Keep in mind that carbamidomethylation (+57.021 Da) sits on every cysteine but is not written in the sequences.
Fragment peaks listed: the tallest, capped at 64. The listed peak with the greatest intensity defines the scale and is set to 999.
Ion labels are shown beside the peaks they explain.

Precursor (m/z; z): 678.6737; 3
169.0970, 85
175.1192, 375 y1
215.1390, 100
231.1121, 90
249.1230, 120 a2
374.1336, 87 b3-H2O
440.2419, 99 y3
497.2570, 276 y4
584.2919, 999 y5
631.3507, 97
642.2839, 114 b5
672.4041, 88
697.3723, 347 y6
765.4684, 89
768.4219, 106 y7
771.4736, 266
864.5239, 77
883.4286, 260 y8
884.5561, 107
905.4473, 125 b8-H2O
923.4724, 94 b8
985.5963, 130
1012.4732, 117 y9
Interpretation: EFDLHPLAVEDALSGHQR (99%)
Modifications: none
Calculated mass: 2032.9967 Da
Mass error: +1.3 ppm
Protein match: Magnesium and cobalt transport protein CorA (NMQ05_00795, A0ACD4B5Y4)
Protein positions: 53-70
Residues the ladder does not order: E1-H5, P6-A8, H16-Q17

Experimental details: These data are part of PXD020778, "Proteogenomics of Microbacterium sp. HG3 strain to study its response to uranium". The sample material stems from Microbacterium sp. Sample details: strain: HG3. Proteins were subjected to digestion with trypsin. Data acquired on Q Exactive HF.